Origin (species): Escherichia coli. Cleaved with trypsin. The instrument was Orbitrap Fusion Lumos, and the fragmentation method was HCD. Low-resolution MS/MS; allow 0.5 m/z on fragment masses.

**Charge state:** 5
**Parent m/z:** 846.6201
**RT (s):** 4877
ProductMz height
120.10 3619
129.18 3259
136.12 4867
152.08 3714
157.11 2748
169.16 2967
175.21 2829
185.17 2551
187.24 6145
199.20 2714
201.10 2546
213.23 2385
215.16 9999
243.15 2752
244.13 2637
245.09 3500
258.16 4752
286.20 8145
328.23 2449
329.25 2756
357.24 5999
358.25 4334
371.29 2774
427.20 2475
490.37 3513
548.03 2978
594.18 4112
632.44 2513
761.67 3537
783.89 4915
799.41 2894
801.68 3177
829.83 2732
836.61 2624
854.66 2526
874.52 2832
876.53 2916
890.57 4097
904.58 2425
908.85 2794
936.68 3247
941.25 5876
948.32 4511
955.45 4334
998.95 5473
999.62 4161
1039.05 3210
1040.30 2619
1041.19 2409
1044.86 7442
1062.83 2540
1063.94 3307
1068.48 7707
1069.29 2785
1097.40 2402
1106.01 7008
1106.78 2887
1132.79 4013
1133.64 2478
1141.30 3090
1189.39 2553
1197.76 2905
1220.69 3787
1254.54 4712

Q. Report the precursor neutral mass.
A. 4228.064 Da, obtained as 5 × (m/z − 1.00728).

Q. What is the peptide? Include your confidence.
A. VDAAIEESVIAHMNELLIALSDDAELSREDRYTQQQR, 0.99

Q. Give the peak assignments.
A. 136.12 = Y immonium, 157.11 = y1-H2O, 175.21 = y1, 187.24 = a2, 215.16 = b2, 258.16 = a3, 286.20 = b3, 329.25 = a4, 357.24 = b4, 490.37 = y7++, 548.03 = y8++, 836.61 = y21+++, 874.52 = y22+++, 890.57 = y14++, 955.45 = y24+++, 998.95 = y25+++, 1044.86 = y26+++, 1068.48 = y27+++, 1106.01 = y18++ or y28+++, 1141.30 = y19++, 1197.76 = y20++, 1254.54 = y21++

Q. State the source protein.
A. Uncharacterized protein YdcY (ydcY, P64457), residues 11 to 47.

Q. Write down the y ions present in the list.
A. y1, y7, y8, y14, y19, y20, y21, y22, y24, y25, y26 and y27.

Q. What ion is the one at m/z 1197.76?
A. Ion y20++ is the peak at m/z 1197.76: the last 20 residues (IALSDDAELSREDRYTQQQR), charge 2+.

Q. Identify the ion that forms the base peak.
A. Ion: b2. m/z: 215.16. Corresponds to the first 2 residues (VD), charge 1+.